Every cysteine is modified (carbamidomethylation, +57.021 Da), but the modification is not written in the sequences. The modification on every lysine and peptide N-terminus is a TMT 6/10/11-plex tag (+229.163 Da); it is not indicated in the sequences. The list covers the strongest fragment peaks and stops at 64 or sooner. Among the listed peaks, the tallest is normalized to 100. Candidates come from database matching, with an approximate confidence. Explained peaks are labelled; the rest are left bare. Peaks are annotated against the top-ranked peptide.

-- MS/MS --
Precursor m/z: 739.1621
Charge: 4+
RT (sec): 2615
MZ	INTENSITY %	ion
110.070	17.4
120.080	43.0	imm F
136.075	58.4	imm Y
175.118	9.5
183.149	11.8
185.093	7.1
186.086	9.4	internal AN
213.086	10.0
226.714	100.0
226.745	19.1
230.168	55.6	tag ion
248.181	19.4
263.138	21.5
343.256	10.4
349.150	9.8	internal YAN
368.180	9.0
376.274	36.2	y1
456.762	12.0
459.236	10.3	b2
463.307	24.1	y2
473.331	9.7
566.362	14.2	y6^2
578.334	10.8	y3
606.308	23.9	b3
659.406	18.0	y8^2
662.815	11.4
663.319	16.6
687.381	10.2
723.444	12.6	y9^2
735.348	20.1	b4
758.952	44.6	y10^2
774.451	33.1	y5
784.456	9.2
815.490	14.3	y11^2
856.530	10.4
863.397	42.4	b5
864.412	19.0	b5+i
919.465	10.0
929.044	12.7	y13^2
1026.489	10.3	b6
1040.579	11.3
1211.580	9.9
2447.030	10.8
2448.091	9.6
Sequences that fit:
- DNFEQYANLLAQSVKPVDSK [0.90]
Mods: only the fixed ones | Calculated monoisotopic mass: 2952.6165 Da | Precursor error: +0.9 ppm | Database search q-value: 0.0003 | Neutral mass: 2952.619 Da | Residues whose order the peaks leave open: D1-N2, N8-L9, S13-V14, P16-V17

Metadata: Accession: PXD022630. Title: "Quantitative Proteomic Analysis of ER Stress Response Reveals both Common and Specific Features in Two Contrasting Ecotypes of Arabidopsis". The specimen is from Arabidopsis thaliana. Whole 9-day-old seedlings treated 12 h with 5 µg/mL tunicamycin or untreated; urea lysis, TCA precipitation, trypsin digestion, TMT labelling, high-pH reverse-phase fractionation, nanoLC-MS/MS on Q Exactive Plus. Conditions of this sample: material: whole seedlings. Digestion protease: trypsin. The technique used to fragment the peptides was HCD.